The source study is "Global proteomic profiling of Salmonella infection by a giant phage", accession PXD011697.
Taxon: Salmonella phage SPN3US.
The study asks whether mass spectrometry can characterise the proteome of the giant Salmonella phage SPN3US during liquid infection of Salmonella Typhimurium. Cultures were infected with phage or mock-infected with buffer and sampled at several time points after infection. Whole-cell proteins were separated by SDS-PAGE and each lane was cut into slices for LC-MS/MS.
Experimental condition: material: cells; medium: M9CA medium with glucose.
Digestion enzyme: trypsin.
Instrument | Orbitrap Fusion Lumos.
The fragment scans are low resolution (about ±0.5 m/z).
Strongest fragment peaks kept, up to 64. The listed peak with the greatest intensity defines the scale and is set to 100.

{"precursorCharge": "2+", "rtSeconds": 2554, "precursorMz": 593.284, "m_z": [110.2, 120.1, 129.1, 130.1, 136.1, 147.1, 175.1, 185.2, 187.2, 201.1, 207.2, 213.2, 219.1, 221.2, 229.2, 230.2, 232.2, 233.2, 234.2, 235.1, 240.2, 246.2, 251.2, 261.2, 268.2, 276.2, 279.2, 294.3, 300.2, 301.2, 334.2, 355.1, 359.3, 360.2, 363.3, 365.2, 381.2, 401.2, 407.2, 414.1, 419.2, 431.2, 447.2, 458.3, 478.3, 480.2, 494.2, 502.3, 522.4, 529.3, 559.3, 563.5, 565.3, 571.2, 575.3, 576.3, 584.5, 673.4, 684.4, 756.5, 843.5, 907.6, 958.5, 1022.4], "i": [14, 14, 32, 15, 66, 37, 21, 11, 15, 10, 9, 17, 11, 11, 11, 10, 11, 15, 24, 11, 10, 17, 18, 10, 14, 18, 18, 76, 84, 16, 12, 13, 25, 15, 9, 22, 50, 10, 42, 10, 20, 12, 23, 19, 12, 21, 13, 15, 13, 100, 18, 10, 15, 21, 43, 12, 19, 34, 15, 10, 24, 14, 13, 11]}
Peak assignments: 175.1 y1 | 246.2 y2 | 359.3 y3 | 458.3 y4 | 559.3 y5 | 673.4 y6 | 907.6 y8 | 1022.4 y9 | 279.2 b2 | 229.2 y2-17 | 251.2 a2 | 584.5 p-18^2
Best candidate: YDSM(ox)NTVLAR (confidence 99%)
Modified residues: oxidation on M4; Monoisotopic mass: 1184.5496 Da; Matched intensity: 17%; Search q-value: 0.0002; From protein: Uncharacterized protein (SPN3US_0263, G5DF06); Neutral mass: 1184.553 Da